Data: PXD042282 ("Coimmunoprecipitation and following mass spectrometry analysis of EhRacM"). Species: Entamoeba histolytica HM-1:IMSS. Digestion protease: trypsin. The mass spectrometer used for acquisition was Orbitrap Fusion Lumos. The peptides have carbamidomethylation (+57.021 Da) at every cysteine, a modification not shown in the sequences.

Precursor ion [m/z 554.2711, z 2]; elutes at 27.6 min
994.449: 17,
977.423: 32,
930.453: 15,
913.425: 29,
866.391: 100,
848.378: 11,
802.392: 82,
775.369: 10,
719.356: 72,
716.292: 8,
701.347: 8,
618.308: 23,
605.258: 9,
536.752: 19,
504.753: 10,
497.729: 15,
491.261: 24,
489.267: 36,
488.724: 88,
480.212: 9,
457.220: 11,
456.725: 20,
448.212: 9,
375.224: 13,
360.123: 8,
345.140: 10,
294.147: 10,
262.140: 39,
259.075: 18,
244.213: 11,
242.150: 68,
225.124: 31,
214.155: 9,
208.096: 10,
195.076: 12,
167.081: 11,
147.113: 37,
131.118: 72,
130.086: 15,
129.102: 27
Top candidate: IQM[+15.9949]TENLDK
Confidence: 99%
Modified residues: oxidation on M3
Chemical formula: C45H78N12O18S
Theoretical neutral mass: 1106.5278 Da
Mass error: -0.1 ppm
Precursor neutral mass: 1106.528 Da
Labelled peaks:
m/z 129.102: y1-H2O+
m/z 130.086: y1-NH3+
m/z 147.113: y1+
m/z 214.155: a2+
m/z 225.124: b2-NH3+
m/z 242.150: b2+
m/z 262.140: y2+
m/z 345.140: TEN internal
m/z 375.224: y3+
m/z 488.724: y8-H2O++
m/z 489.267: y4+
m/z 497.729: y8++
m/z 618.308: y5+
m/z 701.347: y6-H2O+
m/z 716.292: b6-NH3+
m/z 719.356: y6+
m/z 802.392: y7-CH4SO+
m/z 848.378: y7-H2O+
m/z 866.391: y7+
m/z 930.453: y8-CH4SO+
m/z 977.423: y8-NH3+
m/z 994.449: y8+